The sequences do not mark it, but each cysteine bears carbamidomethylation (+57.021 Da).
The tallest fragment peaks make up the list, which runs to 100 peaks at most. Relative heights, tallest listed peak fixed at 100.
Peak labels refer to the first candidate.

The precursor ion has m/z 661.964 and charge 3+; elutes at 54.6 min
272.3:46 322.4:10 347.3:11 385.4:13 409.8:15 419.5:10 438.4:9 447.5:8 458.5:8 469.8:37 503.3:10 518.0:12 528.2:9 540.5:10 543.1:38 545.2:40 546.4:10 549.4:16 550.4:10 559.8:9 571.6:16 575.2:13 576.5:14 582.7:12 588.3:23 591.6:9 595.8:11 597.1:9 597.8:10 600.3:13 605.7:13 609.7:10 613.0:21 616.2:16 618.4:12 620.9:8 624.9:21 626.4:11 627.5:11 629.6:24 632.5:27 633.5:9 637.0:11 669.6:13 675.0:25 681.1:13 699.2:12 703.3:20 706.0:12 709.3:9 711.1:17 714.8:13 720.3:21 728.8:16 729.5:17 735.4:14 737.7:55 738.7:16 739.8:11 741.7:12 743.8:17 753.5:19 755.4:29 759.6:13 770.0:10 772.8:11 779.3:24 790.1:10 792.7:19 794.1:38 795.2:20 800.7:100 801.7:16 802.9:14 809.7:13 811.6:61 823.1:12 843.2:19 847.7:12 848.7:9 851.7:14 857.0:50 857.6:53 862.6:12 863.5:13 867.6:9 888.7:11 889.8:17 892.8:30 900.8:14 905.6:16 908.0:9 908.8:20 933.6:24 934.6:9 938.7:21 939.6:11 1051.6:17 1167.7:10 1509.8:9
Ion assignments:
* 272.3 = y2 +PR
* 385.4 = y3 +I
* 545.2 = y4 +C
* 933.6 = y7 +DCL
* 779.3 = y12 2+
* 867.6 = b7
* 938.7 = b8 +A
* 469.8 = b8 2+
* 1051.6 = b9 +L
* 800.7 = b13 2+
* 857.0 = b14 2+ +I
* 905.6 = b15 2+ +P
* 546.4 = y4 iso1
* 934.6 = y7 iso1
* 939.6 = b8 iso1
Likeliest peptide: QLGEFYEALDCLCIPR (very strong, 99%)
Calculated mass: 1982.9230 Da; Intensity explained: 24%; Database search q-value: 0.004; Protein match: Alpha-1-acid glycoprotein 2 (ORM2, P19652); Protein positions: 155-170; Protein's organism: Homo sapiens; Neutral mass: 1982.870 Da

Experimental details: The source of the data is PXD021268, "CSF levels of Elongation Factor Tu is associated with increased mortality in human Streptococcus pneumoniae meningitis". The material is from Homo sapiens. Sample conditions: material: cerebrospinal fluid; clinical group: pneumococcal meningitis; time: hospital admission, before antibiotics. Peptides were generated by digestion with trypsin. These are CID spectra acquired on LTQ Orbitrap. Expect fragment mass errors of up to 0.5 m/z.